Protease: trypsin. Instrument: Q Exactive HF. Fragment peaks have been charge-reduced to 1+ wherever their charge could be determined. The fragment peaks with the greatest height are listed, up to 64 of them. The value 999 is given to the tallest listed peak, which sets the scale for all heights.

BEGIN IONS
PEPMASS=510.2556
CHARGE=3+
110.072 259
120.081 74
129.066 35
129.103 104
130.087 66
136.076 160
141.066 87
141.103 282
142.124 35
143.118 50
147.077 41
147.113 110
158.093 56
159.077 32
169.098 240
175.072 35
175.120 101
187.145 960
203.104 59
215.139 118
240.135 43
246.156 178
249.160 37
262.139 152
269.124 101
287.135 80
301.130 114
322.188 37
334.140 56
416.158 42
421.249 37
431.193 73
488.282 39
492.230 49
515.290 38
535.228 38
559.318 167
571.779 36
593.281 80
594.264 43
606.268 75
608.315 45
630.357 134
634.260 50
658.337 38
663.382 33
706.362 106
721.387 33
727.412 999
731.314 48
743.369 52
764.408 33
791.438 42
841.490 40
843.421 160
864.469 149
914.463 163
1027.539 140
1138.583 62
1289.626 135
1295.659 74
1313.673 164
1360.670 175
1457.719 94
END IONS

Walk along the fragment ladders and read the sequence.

Precursor neutral mass is 1527.745 Da (m/z 510.2556, charge state 3+).

y ladder, read from the C-terminal end, beginning with water plus a proton (19.018):
y1 175.120: +156.102 = R
y2 246.156: +71.036 = A
y4 488.282: +242.126 = a gap (could be E + L/I, or K + N, in either order)
y5 559.318: +71.036 = A
y6 630.357: +71.039 = A
y7 727.412: +97.055 = P
y8 864.469: +137.057 = H
y9 1027.539: +163.070 = Y
y11 1289.626: +262.087 = a gap (could be D + F, or M + M, in either order)
y12 1360.670: +71.044 = A
y13 1457.719: +97.049 = P
The last y ion falls 71.03 short of MH+, which corresponds to A

Here is the b series, read from the N-terminus and starting from a proton (1.007):
b2 169.098: +168.091 = a gap (could be A + P, in either order)
b3 240.135: +71.037 = A

Reading, N- to C-terminus: APA<gap 262.087>YHPAA<gap 242.126>AR (unresolved stretches are given as masses).

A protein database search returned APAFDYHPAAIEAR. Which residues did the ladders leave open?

FD accounts for the 262.087 gap (calc. 262.095).
IE accounts for the 242.126 gap (calc. 242.127).
Calculated mass 1527.747 Da; observed 1527.745 Da.

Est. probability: 99%
Assignments: 175.12 -> y1, 246.16 -> y2, 488.28 -> y4, 559.32 -> y5, 630.36 -> y6, 727.41 -> y7, 864.47 -> y8, 1027.54 -> y9, 571.78 -> y10 2+, 1289.63 -> y11, 1360.67 -> y12, 1457.72 -> y13, 169.10 -> b2, 240.14 -> b3, 158.09 -> y1-NH3, 141.10 -> a2, 301.13 -> internal YH, 334.14 -> internal AFD, 416.16 -> internal DYH, 431.19 -> internal PAFD, 731.31 -> internal PAFDYH, 110.07 -> imm. H, 120.08 -> imm. F, 136.08 -> imm. Y